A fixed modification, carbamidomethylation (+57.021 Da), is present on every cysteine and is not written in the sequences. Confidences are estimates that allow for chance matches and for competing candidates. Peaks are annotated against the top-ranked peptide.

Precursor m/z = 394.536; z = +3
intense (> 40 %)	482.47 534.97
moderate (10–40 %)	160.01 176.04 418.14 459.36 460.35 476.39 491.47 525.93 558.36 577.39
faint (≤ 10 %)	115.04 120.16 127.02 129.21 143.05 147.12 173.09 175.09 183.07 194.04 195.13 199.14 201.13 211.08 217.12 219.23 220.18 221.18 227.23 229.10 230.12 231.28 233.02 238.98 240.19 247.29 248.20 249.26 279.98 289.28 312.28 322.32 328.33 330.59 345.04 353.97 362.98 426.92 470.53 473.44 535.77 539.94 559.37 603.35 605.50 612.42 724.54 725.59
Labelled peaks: y1 +R = 175.09; y4 +TLS = 476.39; y7²⁺ +YGR = 426.92; y8²⁺ +E = 491.47; b2 +AE = 201.13; y4-NH3 = 459.36; y8-H2O²⁺ = 482.47; b2-H2O = 183.07; a2 = 173.09; y7-H2O²⁺ or y7-NH3²⁺ = 418.14
First choice: AEEYGRTLSR
ID confidence: probable
Could also be: none found
Modified residues: none
Chemical formula: C49H80N16O18
Calculated monoisotopic mass: 1180.5836 Da
Cleavages seen: 4 of 9
From protein: Coiled-coil domain-containing protein 141 (CCDC141, Q6ZP82)
Position in protein: 886-895
Neutral mass: 1180.586 Da

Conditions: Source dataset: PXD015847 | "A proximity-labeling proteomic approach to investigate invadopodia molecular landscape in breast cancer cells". Source organism: Homo sapiens. Recorded for this sample: strain: MDA-MB-231; material: cells; extract: avidin pulldown of biotinylated proteins. Cleaved with trypsin. Acquired on LTQ Orbitrap Velos. Fragments were measured at unit resolution, so match them within 0.5 m/z.